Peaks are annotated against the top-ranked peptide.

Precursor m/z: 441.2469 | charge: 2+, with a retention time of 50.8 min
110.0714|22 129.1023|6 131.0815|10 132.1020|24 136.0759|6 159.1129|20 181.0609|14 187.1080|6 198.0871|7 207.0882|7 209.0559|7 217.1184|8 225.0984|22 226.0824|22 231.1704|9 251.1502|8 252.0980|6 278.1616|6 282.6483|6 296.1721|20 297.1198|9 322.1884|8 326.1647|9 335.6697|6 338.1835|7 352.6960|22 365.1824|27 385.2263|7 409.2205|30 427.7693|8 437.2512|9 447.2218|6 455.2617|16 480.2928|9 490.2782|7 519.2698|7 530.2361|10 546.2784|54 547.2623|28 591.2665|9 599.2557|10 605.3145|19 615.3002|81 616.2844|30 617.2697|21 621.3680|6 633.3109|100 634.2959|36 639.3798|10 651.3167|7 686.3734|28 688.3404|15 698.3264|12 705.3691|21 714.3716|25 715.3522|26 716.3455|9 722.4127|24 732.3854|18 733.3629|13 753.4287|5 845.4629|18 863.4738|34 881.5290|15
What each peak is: 132.10 y1; 231.17 y2; 455.26 y4; 639.38 y6; 753.43 y7; 282.65 b5 2+; 651.32 b6; 326.16 b6 2+; 437.25 y4-H2O; 621.37 y6-H2O; 225.10 b2-H2O; 226.08 b2-NH3; 297.12 b3-NH3; 409.22 b4-H2O; 546.28 b5-H2O; 547.26 b5-NH3; 633.31 b6-H2O; 634.30 b6-NH3; 732.39 b7-H2O; 733.36 b7-NH3; 159.11 SV-CO internal; 187.11 SV internal; 251.15 IH internal; 322.19 AIH internal; 338.18 IHS internal; 110.07 immonium H
Hits:
  QNAIHSVL [high]
Modified residues: none; Calculated monoisotopic mass: 880.4767 Da; Backbone bonds with an ion: 6 of 7; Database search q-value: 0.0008; Source protein: Sterile alpha motif domain-containing protein 9-like (SAMD9L, Q8IVG5); Order not shown by the fragments: A3-I4

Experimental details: The sample was sourced from Homo sapiens. Recorded for this sample: material: primary tumor tissue (colon); clinical group: colorectal adenocarcinoma; extract: HLA class I peptides (W6/32 immunoprecipitation). The peptides went into the measurement without being digested by a protease. The mass spectrometer used for acquisition was Orbitrap Ascend.